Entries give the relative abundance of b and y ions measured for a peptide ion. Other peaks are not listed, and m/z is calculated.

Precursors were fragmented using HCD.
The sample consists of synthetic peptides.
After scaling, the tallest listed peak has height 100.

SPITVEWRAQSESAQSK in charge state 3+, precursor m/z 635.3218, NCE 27
147.113 5 y1
185.092 16 b2
234.145 4 y2
298.176 9 b3
399.224 8 b4
498.292 1 b5
520.273 2 y5
546.276 3 y10 2+
584.809 1 b10 2+
627.335 3 b6
639.315 21 y11 2+
703.837 32 y12 2+
736.347 3 y7
753.371 38 y13 2+
803.895 100 y14 2+
860.437 37 y15 2+
908.963 2 y16 2+
935.443 2 y9

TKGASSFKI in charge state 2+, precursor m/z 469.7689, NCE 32
132.102 10 y1
230.150 28 b2
260.197 37 y2
287.171 3 b3
358.208 3 b4
407.265 9 y3
419.245 16 y8 2+
445.241 2 b5
494.297 5 y4
532.273 6 b6
581.329 10 y5
652.366 8 y6
679.341 15 b7
709.388 100 y7
807.436 6 b8
837.483 4 y8

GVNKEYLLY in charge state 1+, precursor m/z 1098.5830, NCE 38
157.097 38 b2
182.081 3 y1
271.140 44 b3
295.165 8 y2
399.235 27 b4
528.278 100 b5
691.341 24 b6
804.425 8 b7